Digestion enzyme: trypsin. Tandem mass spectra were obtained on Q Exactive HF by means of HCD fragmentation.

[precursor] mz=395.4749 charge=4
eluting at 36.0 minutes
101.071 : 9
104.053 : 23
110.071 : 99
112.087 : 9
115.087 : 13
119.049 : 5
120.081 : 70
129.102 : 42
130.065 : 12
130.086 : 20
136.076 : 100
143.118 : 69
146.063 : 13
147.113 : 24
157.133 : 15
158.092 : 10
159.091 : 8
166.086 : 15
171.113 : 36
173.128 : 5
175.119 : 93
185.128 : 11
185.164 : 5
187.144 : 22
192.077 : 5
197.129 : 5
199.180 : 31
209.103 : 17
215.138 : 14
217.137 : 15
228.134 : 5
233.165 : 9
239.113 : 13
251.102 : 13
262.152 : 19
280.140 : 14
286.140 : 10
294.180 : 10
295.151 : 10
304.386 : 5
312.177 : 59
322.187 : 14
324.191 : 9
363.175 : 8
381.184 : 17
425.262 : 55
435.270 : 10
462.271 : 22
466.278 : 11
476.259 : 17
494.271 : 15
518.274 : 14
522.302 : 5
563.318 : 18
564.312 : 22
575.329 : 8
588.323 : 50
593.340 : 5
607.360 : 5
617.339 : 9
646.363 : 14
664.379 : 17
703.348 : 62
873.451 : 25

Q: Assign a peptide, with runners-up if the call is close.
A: VAAHTLIGLDYLHR
Probability correct: 0.99

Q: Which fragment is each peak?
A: imm(H) (110.07), imm(R-NH3) (112.09), imm(Y) (136.08), a2 (143.12), y1-NH3 (158.09), b2 (171.11), y1 (175.12), int(TL-CO) (187.14), int(TL-H2O) (197.13), int(AH) (209.10), int(TL) (215.14), int(HT) (239.11), int(AAH) (280.14), int(GLD) (286.14), y2-NH3 (295.15), y2 (312.18), y3 (425.26), b6-H2O (575.33), y4 (588.32), b6 (593.34), y5 (703.35), y7 (873.45)

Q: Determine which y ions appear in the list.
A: y1, y2, y3, y4, y5 and y7.

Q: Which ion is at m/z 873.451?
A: What appears at m/z 873.451 is y7, namely the last 7 residues (GLDYLHR), charge 1+.

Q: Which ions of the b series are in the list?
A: b2 and b6.

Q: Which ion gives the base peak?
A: Assignment for m/z 136.076: imm(Y), i.e. the immonium ion of tyrosine.